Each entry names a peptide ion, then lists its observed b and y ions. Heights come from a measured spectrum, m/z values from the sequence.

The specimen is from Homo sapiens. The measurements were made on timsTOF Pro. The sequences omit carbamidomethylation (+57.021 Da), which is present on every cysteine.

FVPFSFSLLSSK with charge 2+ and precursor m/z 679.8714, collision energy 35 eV
234.14; 42 y2,
247.14; 84 b2,
321.18; 58 y3,
344.20; 22 b3,
434.26; 42 y4,
491.27; 55 b4,
547.34; 36 y5,
634.38; 78 y6,
781.45; 74 y7,
868.48; 100 y8,
1015.55; 49 y9,
1112.60; 59 y10

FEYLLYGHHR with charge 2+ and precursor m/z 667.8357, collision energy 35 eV
277.12; 21 b2,
440.18; 38 b3,
449.24; 5 y3,
506.26; 21 y4,
553.27; 23 b4,
666.35; 42 b5,
669.32; 100 y5,
782.41; 21 y6,
895.49; 16 y7,
1023.49; 19 b8,
1058.55; 4 y8

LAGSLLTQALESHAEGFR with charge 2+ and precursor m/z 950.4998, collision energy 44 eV
242.15; 26 b3,
329.18; 30 b4,
379.21; 5 y3,
442.27; 100 b5,
508.25; 34 y4,
555.35; 48 b6,
579.29; 34 y5,
656.40; 22 b7,
716.35; 9 y6,
784.46; 34 b8,
803.38; 65 y7,
855.49; 5 b9,
932.42; 22 y8,
968.58; 10 b10,
1045.51; 22 y9,
1116.54; 23 y10,
1184.65; 20 b12,
1244.60; 12 y11,
1345.65; 26 y12,
1458.73; 11 y13,
1521.79; 10 b15

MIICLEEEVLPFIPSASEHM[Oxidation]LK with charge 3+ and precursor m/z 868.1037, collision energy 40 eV
245.13; 41 b2,
358.22; 58 b3,
407.23; 16 y3,
416.21; 41 y7++,
459.72; 66 y8++,
508.25; 100 y9++,
518.25; 37 b4,
544.29; 30 y4,
564.79; 48 y10++,
631.33; 7 b5,
638.32; 31 y11++,
673.33; 14 y5,
686.85; 53 y12++,
743.39; 50 y13++,
760.37; 28 y6,
760.37; 45 b6,
792.93; 27 y14++,
831.40; 34 y7,
857.45; 30 y15++,
889.42; 39 b7,
918.43; 26 y8,
921.97; 24 y16++,
986.49; 39 y17++,
1015.49; 68 y9,
1018.46; 35 b8,
1043.03; 36 y18++,
1117.53; 24 b9,
1123.05; 26 y19++,
1128.57; 30 y10,
1179.59; 41 y20++,
1230.61; 27 b10,
1275.64; 6 y11,
1372.69; 24 y12

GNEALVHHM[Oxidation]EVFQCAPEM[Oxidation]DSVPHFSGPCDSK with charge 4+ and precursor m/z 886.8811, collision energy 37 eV
234.14; 39 y2,
301.11; 61 b3,
349.17; 14 y3,
372.15; 26 b4,
485.24; 39 b5,
517.72; 39 y9++,
566.25; 83 y10++,
567.75; 27 b10++,
584.30; 28 b6,
606.26; 32 y5,
615.78; 43 y11++,
617.29; 100 b11++,
659.30; 12 y12++,
663.28; 28 y6,
690.82; 46 b12++,
716.81; 42 y13++,
721.36; 14 b7,
750.31; 38 y7,
754.85; 63 b13++,
790.33; 54 y14++,
834.87; 51 b14++,
858.42; 23 b8,
870.39; 91 b15++,
897.38; 18 y8,
903.38; 39 y16++,
938.90; 28 y17++,
983.43; 36 b17++,
1018.91; 54 y18++,
1034.44; 48 y9,
1056.95; 29 b18++,
1082.94; 41 y19++,
1114.46; 39 b19++,
1131.49; 6 y10,
1134.50; 27 b10,
1156.47; 29 y20++,
1157.98; 46 b20++,
1207.51; 18 b21++,
1233.57; 32 b11,
1317.59; 6 y12,
1508.70; 7 b13

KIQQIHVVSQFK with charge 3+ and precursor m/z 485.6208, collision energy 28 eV
294.18; 85 y2,
374.73; 56 b6++,
424.26; 59 b7++,
473.80; 31 b8++,
479.28; 37 y8++,
498.30; 18 b4,
509.27; 13 y4,
517.31; 37 b9++,
543.31; 29 y9++,
581.34; 49 b10++,
607.34; 51 y10++,
608.34; 100 y5,
611.39; 7 b5,
663.88; 63 y11++,
707.41; 35 y6,
748.45; 35 b6,
844.47; 14 y7,
946.58; 30 b8,
957.55; 23 y8,
1033.62; 28 b9

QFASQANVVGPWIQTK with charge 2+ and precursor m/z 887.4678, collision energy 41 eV
248.16; 34 y2,
276.13; 31 b2,
347.17; 45 b3,
376.22; 15 y3,
434.20; 24 b4,
489.30; 59 y4,
562.26; 24 b5,
633.30; 27 b6,
675.38; 38 y5,
747.34; 12 b7,
772.44; 75 y6,
829.46; 100 y7,
846.41; 20 b8,
928.53; 38 y8,
945.48; 30 b9,
1002.50; 19 b10,
1027.59; 10 y9,
1099.55; 9 b11,
1141.64; 43 y10,
1212.67; 24 y11,
1285.63; 33 b12,
1340.73; 18 y12,
1398.72; 8 b13,
1427.76; 21 y13,
1498.80; 19 y14,
1526.78; 9 b14

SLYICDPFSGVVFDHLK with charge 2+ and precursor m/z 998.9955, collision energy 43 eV
260.20; 28 y2,
364.19; 91 b3,
397.26; 35 y3,
477.27; 100 b4,
512.28; 32 y4,
637.30; 36 b5,
659.35; 81 y5,
752.33; 44 b6,
758.42; 51 y6,
849.38; 7 b7,
857.49; 6 y7,
914.51; 23 y8,
996.45; 24 b8,
1001.54; 18 y9,
1083.48; 5 b9,
1140.50; 34 b10,
1148.61; 14 y10,
1239.57; 5 b11,
1245.66; 21 y11,
1360.69; 32 y12,
1520.72; 13 y13

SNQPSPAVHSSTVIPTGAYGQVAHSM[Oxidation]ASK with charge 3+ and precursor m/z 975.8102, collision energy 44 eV
597.78; 51 y11++,
633.30; 82 y12++,
646.82; 100 b13++,
661.81; 64 y13++,
676.31; 29 y6,
747.35; 28 y7,
760.86; 89 y15++,
781.38; 39 b8,
976.48; 83 b20++,
1194.56; 26 y11,
1298.64; 40 y26++

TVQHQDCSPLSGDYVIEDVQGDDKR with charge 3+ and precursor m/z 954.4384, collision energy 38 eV
303.21; 61 y2,
418.24; 33 y3,
466.24; 100 b4,
533.27; 36 y4,
587.79; 84 y10++,
590.29; 34 y5,
594.30; 42 b5,
627.28; 73 b11++,
637.32; 88 y11++,
709.33; 63 b6,
713.31; 66 b13++,
718.35; 98 y6,
776.37; 53 y13++,
794.84; 62 b14++,
804.88; 64 y14++,
817.42; 62 y7,
844.37; 67 b15++,
848.39; 51 y15++,
869.36; 56 b7,
932.44; 87 y8,
953.46; 65 y17++,
956.39; 24 b8,
1022.95; 27 b18++,
1061.49; 24 y9,
1134.51; 75 y20++,
1136.51; 48 b20++,
1166.53; 51 b10,
1174.57; 38 y10,
1198.54; 57 y21++,
1253.56; 11 b11,
1267.07; 56 y22++,
1273.64; 13 y11,
1280.05; 14 b23++,
1310.58; 53 b12,
1425.61; 46 b13,
1687.74; 44 b15

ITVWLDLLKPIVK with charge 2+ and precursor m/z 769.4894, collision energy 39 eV
215.14; 54 b2,
314.21; 61 b3,
359.27; 72 y3,
456.32; 100 y4,
500.29; 84 b4,
584.41; 68 y5,
613.37; 71 b5,
697.50; 27 y6,
728.40; 57 b6,
810.58; 77 y7,
841.48; 21 b7,
925.61; 76 y8,
954.57; 36 b8,
1038.69; 42 y9,
1224.77; 22 y10,
1323.84; 51 y11

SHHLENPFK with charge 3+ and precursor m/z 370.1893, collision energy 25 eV
294.18; 60 y2,
359.67; 63 b6++,
362.16; 65 b3,
391.23; 67 y3,
408.19; 30 b7++,
475.24; 20 b4,
505.28; 20 y4,
604.28; 19 b5,
718.33; 100 b6,
747.40; 10 y6